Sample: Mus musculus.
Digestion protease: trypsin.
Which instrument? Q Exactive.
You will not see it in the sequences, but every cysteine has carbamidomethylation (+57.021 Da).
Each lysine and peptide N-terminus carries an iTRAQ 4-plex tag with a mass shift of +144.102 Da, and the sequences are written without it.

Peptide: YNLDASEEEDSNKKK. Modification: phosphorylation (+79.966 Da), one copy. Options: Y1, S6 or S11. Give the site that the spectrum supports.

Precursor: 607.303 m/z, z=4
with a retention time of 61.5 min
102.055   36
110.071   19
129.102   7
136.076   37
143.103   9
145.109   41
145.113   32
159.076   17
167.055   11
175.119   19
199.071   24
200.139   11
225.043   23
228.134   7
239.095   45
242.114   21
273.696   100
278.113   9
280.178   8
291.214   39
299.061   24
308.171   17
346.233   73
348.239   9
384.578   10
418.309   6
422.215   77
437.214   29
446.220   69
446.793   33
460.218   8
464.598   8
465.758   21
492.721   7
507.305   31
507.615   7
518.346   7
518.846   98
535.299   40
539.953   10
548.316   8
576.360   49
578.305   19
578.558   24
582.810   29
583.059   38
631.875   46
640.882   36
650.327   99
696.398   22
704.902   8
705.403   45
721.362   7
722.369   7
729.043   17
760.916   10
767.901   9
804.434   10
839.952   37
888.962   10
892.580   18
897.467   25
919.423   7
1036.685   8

Assigned site S6: YNLDAS[Phospho]EEEDSNKKK. Agreement with b2 at 422.215, b3 at 535.299 and b4 at 650.327 is found for S6 but not for Y1. Looking at y5 3+ at 346.233, y5 2+ at 518.846 and y6 2+ at 576.360, the match is with S6, not with S11.

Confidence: 99%
Marked peaks:
y2-NH3 2+ 273.70
b4 650.33
y5 2+ 518.85
b2 422.22
y5 3+ 346.23
y6 2+ 576.36
y7-H2O 2+ 631.88
y8 2+ 705.40
whole tag 145.11
b3 535.30
y1 291.21
p-H3PO4 4+ iso1 583.06
imm Y 136.08
y11-H3PO4 2+ 839.95
imm E 102.06
y7 2+ 640.88
a3 507.31
p-H3PO4 4+ 582.81
y12-H3PO4 2+ 897.47
y8-H2O 2+ 696.40
b1 308.17
NL-CO internal 200.14
y9-H2O 2+ 760.92
y10-H3PO4 2+ 804.43
y6 3+ 384.58
y5 1036.69
a1 280.18
b5 721.36
NL internal 228.13
b7-H3PO4 919.42
y3 2+ 418.31